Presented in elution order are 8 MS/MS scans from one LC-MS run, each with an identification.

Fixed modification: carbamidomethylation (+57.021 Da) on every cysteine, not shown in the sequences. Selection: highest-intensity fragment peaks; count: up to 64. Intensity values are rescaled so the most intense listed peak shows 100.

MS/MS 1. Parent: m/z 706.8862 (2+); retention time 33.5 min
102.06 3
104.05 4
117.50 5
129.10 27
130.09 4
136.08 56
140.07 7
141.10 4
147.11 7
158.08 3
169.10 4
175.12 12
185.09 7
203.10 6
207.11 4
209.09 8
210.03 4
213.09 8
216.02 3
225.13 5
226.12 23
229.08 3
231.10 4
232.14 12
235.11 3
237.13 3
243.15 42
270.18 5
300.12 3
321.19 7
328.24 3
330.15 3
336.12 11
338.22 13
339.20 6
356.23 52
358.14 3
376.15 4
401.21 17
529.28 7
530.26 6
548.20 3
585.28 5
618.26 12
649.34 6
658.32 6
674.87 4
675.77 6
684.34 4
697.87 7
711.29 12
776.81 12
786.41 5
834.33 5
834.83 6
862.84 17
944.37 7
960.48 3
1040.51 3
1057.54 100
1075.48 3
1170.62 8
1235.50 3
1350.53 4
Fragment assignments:
175.12 y1 +R
232.14 y2 +G
585.28 y5 +THD
684.34 y6 +V
1057.54 y9 +PYL
529.28 y9++
1170.62 y10 +I
243.15 b2 +NK
356.23 b3 +I
1040.51 y9-NH3
225.13 b2-H2O
226.12 b2-NH3
338.22 b3-H2O
339.20 b3-NH3
328.24 a3
136.08 imm. Y
Leading candidate: NKIPYLVTHDGR - almost certain
Precursor neutral mass: 1411.758 Da

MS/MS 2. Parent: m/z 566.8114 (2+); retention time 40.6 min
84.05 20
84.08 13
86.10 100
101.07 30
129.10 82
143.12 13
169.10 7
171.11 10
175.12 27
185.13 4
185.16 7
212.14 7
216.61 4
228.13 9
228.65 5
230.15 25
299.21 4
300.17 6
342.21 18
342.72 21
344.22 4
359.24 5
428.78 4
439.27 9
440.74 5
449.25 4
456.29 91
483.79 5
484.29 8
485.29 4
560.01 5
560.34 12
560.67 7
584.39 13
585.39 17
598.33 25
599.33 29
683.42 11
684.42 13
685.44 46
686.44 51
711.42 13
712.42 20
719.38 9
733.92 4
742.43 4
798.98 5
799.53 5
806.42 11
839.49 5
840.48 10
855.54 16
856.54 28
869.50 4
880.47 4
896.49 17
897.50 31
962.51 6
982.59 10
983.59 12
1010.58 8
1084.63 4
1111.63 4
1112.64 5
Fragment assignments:
175.12 y1 +R
719.38 y6
806.42 y7 +S
962.51 y9 +GV
171.11 b2 +VA
228.13 b3 +G
143.12 a2
84.05 imm. Q-NH3
101.07 imm. Q
Leading candidate: VAGVSPGQYVR - highly likely
Precursor neutral mass: 1131.608 Da
Likely also present: VLRDNIQGITKPAIR, charge 3, m/z 565.34; its peaks: y3 359.24, y4 456.29, y5 584.39, b5 598.33, y6 685.44, b6 711.42, y8 855.54, b8 896.49

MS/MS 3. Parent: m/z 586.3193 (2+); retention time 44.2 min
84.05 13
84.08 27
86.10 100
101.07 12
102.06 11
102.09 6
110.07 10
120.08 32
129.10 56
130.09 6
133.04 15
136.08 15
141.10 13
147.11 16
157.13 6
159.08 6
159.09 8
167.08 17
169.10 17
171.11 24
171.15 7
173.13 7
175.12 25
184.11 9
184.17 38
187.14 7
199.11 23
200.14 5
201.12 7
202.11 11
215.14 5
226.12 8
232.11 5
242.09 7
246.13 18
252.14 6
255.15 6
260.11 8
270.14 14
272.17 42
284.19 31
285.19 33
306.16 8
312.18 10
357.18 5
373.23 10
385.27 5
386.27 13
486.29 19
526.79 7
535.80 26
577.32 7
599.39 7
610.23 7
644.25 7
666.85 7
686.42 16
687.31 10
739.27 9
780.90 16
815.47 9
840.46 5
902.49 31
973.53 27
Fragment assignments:
175.12 y1 +R
272.17 y2 +P
599.39 y5 +LLT
686.42 y6 +S
815.47 y7 +E
902.49 y8 +S
973.53 y9 +A
535.80 y10++ +P
199.11 b2 +TP
270.14 b3 +A
357.18 b4 +S
255.15 y2-NH3
526.79 y10-H2O++
252.14 b3-H2O
171.11 a2
577.32 precursor-H2O++
84.05 imm. E-H2O
86.10 imm. L/I
102.06 imm. E
Leading candidate: TPASESLLTPR - almost certain
Precursor neutral mass: 1170.624 Da

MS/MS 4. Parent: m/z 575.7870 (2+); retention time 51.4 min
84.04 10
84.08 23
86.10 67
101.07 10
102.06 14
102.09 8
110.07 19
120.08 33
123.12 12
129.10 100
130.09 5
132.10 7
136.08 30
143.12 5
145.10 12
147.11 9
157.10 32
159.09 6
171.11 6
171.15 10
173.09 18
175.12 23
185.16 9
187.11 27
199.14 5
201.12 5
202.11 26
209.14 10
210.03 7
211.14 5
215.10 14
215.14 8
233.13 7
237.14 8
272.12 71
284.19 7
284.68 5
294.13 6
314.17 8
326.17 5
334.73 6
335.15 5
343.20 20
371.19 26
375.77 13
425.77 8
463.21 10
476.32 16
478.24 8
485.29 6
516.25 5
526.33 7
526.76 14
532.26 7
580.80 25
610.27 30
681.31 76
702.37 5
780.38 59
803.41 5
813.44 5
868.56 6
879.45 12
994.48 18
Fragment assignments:
175.12 y1 +R
335.15 y2 +C
463.21 y3 +Q
610.27 y4 +F
681.31 y5 +A
780.38 y6 +V
879.45 y7 +V
994.48 y8 +D
157.10 b2 +GV
272.12 b3 +D
371.19 b4 +V
129.10 a2
343.20 a4
143.12 internal VA-CO
171.11 internal VA
171.15 internal VV-CO
187.11 internal VD-CO
199.14 internal VV
215.10 internal VD
314.17 internal VDV
84.04 imm. Q-NH3
101.07 imm. Q
120.08 imm. F
Leading candidate: GVDVVAFQCR - almost certain
Precursor neutral mass: 1149.559 Da

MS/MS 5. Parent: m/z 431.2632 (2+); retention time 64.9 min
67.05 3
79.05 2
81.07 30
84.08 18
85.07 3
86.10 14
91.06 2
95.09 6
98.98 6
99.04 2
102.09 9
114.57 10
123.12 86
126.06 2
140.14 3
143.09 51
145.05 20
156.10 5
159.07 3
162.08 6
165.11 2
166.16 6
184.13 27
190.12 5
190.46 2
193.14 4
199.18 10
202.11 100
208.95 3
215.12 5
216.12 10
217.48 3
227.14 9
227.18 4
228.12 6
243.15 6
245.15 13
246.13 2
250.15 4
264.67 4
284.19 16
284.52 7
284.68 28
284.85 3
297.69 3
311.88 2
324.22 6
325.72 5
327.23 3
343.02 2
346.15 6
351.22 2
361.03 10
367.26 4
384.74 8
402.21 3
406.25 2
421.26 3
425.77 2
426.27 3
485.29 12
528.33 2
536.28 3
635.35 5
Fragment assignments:
421.26 y3 +FVR
536.28 y4 +D
635.35 y5 +V
227.18 b2 +LL
199.18 a2
86.10 imm. L/I
Leading candidate: LLVDFVR - highly likely
Precursor neutral mass: 860.512 Da

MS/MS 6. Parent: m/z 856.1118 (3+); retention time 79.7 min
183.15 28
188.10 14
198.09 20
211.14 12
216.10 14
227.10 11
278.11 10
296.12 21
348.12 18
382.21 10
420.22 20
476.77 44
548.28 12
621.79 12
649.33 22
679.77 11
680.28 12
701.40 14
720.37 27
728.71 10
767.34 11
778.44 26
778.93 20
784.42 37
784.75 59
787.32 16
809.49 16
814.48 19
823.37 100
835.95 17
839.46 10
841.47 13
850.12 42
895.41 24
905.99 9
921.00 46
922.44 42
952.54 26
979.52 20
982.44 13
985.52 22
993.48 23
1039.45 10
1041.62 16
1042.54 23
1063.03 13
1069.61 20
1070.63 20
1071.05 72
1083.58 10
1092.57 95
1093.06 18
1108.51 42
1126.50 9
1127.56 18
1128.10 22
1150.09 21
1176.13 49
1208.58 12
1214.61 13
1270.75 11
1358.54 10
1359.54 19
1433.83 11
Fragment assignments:
839.46 y7
420.22 y7++
952.54 y8 +I
476.77 y8++
835.95 y14++
921.00 y16++ +GI
985.52 y17++ +E
1042.54 y18++ +N
1071.05 y19++ +G
1176.13 y21++ +PL
784.42 y21+++
216.10 b2 +QS
198.09 b2-H2O
296.12 b3-NH3
188.10 a2
850.12 precursor-H2O+++
382.21 internal PLGN
784.75 y21+++ 13C
Leading candidate: QSPLGNEGIDYLVLDIPEQGPRR - highly likely
Precursor neutral mass: 2565.314 Da

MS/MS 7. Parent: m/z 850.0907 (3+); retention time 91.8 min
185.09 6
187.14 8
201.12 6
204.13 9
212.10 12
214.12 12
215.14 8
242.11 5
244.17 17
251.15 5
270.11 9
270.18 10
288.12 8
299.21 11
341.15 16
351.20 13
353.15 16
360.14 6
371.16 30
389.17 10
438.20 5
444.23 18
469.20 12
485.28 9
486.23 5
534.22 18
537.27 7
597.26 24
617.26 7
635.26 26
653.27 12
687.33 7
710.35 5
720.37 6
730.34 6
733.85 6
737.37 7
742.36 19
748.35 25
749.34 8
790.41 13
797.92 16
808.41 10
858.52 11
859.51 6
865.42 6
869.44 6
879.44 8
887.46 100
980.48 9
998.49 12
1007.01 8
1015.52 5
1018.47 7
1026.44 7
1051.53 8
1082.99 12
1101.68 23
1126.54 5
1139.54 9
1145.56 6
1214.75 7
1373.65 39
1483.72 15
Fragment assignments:
204.13 y2 +GK
351.20 y3 +F
790.41 y7
887.46 y8 +P
444.23 y8++
1015.52 y9 +Q
1483.72 y13
742.36 y13++
288.12 b3 +[Acetyl]-SGT
389.17 b4 +T
653.27 b6 +YT
865.42 b8 +LV
869.44 y8-H2O
998.49 y9-NH3
1126.54 y10-NH3
733.85 y13-NH3++
270.11 b3-H2O
371.16 b4-H2O
534.22 b5-H2O
635.26 b6-H2O
748.35 b7-H2O
187.14 internal TL-CO
201.12 internal SL
212.10 internal PN
215.14 internal TL
341.15 internal PNE
438.20 internal QPPD
469.20 internal PNEQ
537.27 internal PPDQV
597.26 internal PNEQQ
Leading candidate: [Acetyl]-SGTTYTLVSLPNEQQPPDQVFGK - highly likely
Precursor neutral mass: 2547.250 Da

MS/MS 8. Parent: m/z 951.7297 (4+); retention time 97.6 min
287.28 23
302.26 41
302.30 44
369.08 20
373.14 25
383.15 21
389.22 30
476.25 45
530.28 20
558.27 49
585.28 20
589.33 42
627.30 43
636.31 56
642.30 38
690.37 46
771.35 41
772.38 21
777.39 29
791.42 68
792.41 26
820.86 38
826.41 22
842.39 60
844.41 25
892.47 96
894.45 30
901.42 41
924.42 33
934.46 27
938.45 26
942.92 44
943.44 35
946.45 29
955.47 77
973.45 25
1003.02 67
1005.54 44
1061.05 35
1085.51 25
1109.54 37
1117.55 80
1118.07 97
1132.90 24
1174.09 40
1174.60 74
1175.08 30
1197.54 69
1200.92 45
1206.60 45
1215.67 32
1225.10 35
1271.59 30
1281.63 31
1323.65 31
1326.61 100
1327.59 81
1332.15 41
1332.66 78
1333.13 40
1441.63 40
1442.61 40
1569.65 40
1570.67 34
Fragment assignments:
389.22 y4
476.25 y5 +S
589.33 y6 +L
690.37 y7 +T
791.42 y8 +T
892.47 y9 +T
1005.54 y10 +L
1003.02 y19++
1117.55 y21++ +ND
1174.09 y22++ +L
1281.63 y24++ +NT
1332.15 y25++ +T
1206.60 y34+++
1323.65 y25-NH3++
642.30 internal PSSELQ
1174.60 y22++ 13C
1332.66 y25++ 13C
Leading candidate: SVPSSELQEAITNTLNDVGLTEKENELTTTLSGGQK - highly likely
Precursor neutral mass: 3802.890 Da

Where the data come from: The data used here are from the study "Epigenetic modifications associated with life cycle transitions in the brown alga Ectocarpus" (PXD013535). Source organism: Ectocarpus siliculosus. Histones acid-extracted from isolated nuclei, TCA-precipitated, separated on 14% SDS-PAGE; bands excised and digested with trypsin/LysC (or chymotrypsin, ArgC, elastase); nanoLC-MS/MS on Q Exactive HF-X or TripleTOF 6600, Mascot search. Sample conditions: strain: Ec32; material: histones from isolated nuclei; extract: acid-extracted histones, SDS-PAGE gel band, protease digest. Enzymatic digestion was performed using trypsin. Fragment spectra were generated by HCD and measured on Q Exactive HF-X.